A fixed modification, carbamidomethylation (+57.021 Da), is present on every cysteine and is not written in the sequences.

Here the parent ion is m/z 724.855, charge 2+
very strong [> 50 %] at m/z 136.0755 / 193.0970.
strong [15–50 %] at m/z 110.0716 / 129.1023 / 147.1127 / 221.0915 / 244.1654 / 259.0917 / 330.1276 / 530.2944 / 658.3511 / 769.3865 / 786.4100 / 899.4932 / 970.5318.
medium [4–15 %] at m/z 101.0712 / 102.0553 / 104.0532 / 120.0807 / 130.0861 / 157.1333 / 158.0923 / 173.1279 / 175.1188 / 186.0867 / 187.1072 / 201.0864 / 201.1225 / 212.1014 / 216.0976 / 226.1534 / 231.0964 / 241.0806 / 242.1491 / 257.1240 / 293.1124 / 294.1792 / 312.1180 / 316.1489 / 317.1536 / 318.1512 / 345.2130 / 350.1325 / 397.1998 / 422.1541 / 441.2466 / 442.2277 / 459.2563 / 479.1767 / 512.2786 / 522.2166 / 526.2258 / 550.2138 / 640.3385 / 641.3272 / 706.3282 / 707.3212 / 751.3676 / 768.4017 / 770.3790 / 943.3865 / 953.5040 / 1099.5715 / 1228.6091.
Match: GYEEAIQQANTPK (almost certain, 99%)
Modified residues: none; Formula: C62H97N17O23; Calculated mass: 1447.6943 Da; Matched intensity: 83%; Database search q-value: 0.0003; Neutral mass: 1447.695 Da; Residues the ladder does not order: G1-Y2
Peak assignments:
* 101.0712 = imm. Q
* 102.0553 = imm. E
* 129.1023 = y1-H2O+
* 130.0861 = y1-NH3+
* 136.0755 = imm. Y
* 147.1127 = y1+
* 158.0923 = int. AN-CO
* 186.0867 = int. AN
* 193.0970 = a2+
* 201.0864 = int. EA
* 216.0976 = int. NT
* 221.0915 = b2+
* 226.1534 = y2-H2O+
* 231.0964 = int. EE-CO
* 241.0806 = int. EE-H2O
* 242.1491 = int. IQ
* 244.1654 = y2+
* 257.1240 = int. QQ
* 259.0917 = int. EE
* 293.1124 = int. YE
* 312.1180 = int. EEA-H2O
* 330.1276 = int. EEA
* 345.2130 = y3+
* 350.1325 = b3+
* 422.1541 = int. YEE
* 441.2466 = y4-H2O+
* 442.2277 = y4-NH3+
* 459.2563 = y4+
* 479.1767 = b4+
* 512.2786 = y5-H2O+
* 522.2166 = a5+
* 530.2944 = y5+
* 550.2138 = b5+
* 640.3385 = y6-H2O+
* 641.3272 = y6-NH3+
* 658.3511 = y6+
* 768.4017 = y7-H2O+
* 769.3865 = y7-NH3+
* 786.4100 = y7+
* 899.4932 = y8+
* 953.5040 = y9-NH3+
* 970.5318 = y9+
* 1099.5715 = y10+
* 1228.6091 = y11+

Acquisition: Digested with trypsin. Tandem mass spectra were obtained on Q Exactive HF.